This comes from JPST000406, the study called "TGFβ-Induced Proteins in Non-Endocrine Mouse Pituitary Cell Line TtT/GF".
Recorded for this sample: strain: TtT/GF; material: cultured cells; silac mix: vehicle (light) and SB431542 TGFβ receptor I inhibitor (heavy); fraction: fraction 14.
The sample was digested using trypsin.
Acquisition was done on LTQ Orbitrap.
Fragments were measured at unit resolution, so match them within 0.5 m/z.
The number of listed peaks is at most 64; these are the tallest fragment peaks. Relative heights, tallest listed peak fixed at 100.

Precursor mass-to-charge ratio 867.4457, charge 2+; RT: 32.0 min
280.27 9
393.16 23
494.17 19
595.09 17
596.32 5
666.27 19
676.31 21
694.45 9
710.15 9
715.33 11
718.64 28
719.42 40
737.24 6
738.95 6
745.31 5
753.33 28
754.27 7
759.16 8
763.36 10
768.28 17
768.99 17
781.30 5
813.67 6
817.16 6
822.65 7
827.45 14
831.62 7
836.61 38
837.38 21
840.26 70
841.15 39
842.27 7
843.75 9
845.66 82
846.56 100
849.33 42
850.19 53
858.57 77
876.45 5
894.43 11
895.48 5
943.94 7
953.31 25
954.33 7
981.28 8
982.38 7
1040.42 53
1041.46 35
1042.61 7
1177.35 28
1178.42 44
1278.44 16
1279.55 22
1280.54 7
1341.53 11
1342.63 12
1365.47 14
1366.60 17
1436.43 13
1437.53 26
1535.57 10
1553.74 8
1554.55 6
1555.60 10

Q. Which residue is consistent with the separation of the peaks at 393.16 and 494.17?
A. The difference is 101.01, which corresponds to threonine (T), residue mass 101.05.

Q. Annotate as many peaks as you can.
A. y3+ 393.16, y4+ 494.17, y5+ 595.09, y6+ 666.27, y7+ 753.33, y8+ 840.26, y9+ 953.31, y10+ 1040.42, y12+ 1278.44, y13+ 1365.47, b7+ 694.45, b8+ 781.30, b9+ 894.43, b10+ 981.28, b14+ 1341.53, b16+ 1553.74, b7-H2O+ 676.31, b8-H2O+ 763.36, b9-H2O+ 876.45, y15++ or b16-H2O++ 768.28, y15+ or b16-H2O+ 1535.57, parent-H2O++ 858.57, y7+ M+1 754.27, y8+ M+1 841.15, b9+ M+1 895.48, y9+ M+1 954.33, b10+ M+1 982.38, y10+ M+1 1041.46, b16+ M+1 1554.55

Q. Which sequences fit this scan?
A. TPVASTHSISSATTPDR[Label:13C(6)] [0.99]

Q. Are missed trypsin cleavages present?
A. None were missed.

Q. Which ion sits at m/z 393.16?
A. What appears at m/z 393.16 is y3+, namely the last 3 residues (PDR), charge 1+.

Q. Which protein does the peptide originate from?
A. MAP/microtubule affinity-regulating kinase 3 (Mark3, Q03141), residues 536 to 552.

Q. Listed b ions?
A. b7, b8, b9, b10, b14 and b16.